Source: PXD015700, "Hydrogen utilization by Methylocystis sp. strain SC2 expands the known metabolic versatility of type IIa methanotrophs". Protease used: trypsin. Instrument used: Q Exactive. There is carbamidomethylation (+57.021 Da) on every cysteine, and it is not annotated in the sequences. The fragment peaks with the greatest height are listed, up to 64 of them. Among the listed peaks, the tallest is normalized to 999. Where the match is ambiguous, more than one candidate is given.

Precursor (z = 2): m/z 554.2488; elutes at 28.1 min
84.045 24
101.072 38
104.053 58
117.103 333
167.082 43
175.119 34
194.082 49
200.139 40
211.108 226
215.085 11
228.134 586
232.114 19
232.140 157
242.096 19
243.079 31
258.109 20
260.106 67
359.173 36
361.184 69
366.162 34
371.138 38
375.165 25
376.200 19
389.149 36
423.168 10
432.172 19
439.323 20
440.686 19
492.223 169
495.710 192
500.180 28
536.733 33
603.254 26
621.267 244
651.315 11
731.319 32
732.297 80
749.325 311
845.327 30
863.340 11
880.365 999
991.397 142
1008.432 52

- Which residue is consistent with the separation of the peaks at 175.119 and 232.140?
  A residue mass of 57.021, that of glycine (G), matches the observed gap of 57.021.

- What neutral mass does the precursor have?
  Result 1106.483 Da; calc: (m/z − 1.00728) × 2.

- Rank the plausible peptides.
  1. VQMQEMEGR - very strong, 99%

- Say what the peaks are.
  84.045 (E-H2O immonium); 101.072 (Q immonium); 104.053 (M immonium); 175.119 (y1); 200.139 (a2); 211.108 (b2-NH3); 228.134 (b2); 232.140 (y2); 258.109 (int. QE); 260.106 (int. QM); 359.173 (b3); 361.184 (y3); 366.162 (y6-H2O++); 371.138 (int. MQE-H2O); 375.165 (y6++); 389.149 (int. MQE); 432.172 (y7-NH3++); 440.686 (y7++); 492.223 (y4); 495.710 (y8-H2O++); 603.254 (y5-H2O); 621.267 (y5); 731.319 (y6-H2O); 732.297 (y6-NH3); 749.325 (y6); 863.340 (y7-NH3); 880.365 (y7); 991.397 (y8-NH3); 1008.432 (y8)

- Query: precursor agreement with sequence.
  Computed m/z 554.2497, giving -1.6 ppm error.

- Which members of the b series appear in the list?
  b2 and b3.